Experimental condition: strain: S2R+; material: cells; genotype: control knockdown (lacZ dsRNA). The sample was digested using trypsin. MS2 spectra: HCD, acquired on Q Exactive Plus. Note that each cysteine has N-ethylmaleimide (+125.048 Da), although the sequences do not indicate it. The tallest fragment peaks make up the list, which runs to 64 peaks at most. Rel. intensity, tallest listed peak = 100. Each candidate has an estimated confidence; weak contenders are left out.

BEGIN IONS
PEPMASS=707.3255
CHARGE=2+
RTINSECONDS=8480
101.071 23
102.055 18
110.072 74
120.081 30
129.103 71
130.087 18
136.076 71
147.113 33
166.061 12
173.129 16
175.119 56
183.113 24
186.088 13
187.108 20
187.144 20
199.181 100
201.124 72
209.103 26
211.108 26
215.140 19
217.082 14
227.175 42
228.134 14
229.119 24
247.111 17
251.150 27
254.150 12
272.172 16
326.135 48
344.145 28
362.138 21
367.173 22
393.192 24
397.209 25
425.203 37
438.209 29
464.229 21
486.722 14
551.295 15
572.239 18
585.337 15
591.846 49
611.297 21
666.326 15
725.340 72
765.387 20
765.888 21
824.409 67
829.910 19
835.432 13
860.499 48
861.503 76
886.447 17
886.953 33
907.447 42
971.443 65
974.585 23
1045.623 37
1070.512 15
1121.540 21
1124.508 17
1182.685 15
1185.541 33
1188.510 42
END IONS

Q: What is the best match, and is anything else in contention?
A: EVDVM(+15.99)VNFASMR, secure, 99%

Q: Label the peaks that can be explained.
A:
175.119  y1
393.192  y3
464.229  y4
611.297  y5
725.340  y6
824.409  y7
971.443  y8
1070.512  y9
1185.541  y10
229.119  b2
344.145  b3
907.447  y8-CH4SO
1121.540  y10-CH4SO
211.108  b2-H2O
326.135  b3-H2O
425.203  b4-H2O
572.239  b5-H2O
102.055  a1
201.124  a2
362.138  internal DVM(+15.99)
120.081  immonium F
Apparently also in the isolation window: TQHAIPLNFLTR, charge 2, m/z 705.90; its peaks: b3 367.173, b4 438.209, b5 551.295, y7 860.499